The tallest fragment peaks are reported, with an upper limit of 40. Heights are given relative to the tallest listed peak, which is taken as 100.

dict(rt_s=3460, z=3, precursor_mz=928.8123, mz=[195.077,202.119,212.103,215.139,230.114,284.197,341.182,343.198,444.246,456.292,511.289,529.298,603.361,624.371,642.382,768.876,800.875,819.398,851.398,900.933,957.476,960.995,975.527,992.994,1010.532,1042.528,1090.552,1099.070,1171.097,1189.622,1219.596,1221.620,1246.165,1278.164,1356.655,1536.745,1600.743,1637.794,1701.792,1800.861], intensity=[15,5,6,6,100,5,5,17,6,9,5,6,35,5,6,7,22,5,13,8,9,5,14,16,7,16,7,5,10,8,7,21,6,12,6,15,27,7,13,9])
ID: TQITGSIVAIVTPM(ox)HEDGSLDFPALR (prob. 0.99)
Mods: oxidation on M14; Formula: C122H198N32O40S; Theoretical neutral mass: 2783.4164 Da; Precursor mass error: -0.5 ppm; Intensity explained: 92%; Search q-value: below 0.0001; Source protein: 4-hydroxy-tetrahydrodipicolinate synthase (dapA, Q0KCC6); Position in protein: 2-27; Observed mass: 2783.415 Da
Identified fragments: a2 = 202.119; b2-18 = 212.103; internal-IT = 215.139; b2 = 230.114; internal-IVA = 284.197; b3 = 343.198; b4 = 444.246; y4 = 456.292; y5 = 603.361; y14-64^2+ = 768.876; y14^2+ = 800.875; y15-64^2+ = 819.398; y15^2+ = 851.398; y16^2+ = 900.933; y17^2+ = 957.476; y18-64^2+ = 960.995; y9 = 975.527; y18^2+ = 992.994; y19-64^2+ = 1010.532; y19^2+ = 1042.528; y10 = 1090.552; y20^2+ = 1099.070; y22^2+ = 1171.097; y23-64^2+ = 1189.622; y11 = 1219.596; y23^2+ = 1221.620; y24-64^2+ = 1246.165; y24^2+ = 1278.164; y12 = 1356.655; y14-64 = 1536.745; y14 = 1600.743; y15-64 = 1637.794; y15 = 1701.792; y16 = 1800.861

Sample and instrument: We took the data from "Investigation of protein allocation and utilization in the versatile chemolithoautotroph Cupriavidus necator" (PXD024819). Sample origin: Cupriavidus necator H16. Experimental condition: strain: H16 (DSM 428); genome: GCA_000009285.2; material: whole cells; setting: chemostat steady state; medium: minimal medium, ammonium limitation (fructose carbon source); dilution rate: 0.25 per hour. Digestion protease: trypsin. Spectra from Q Exactive HF, fragmentation method HCD.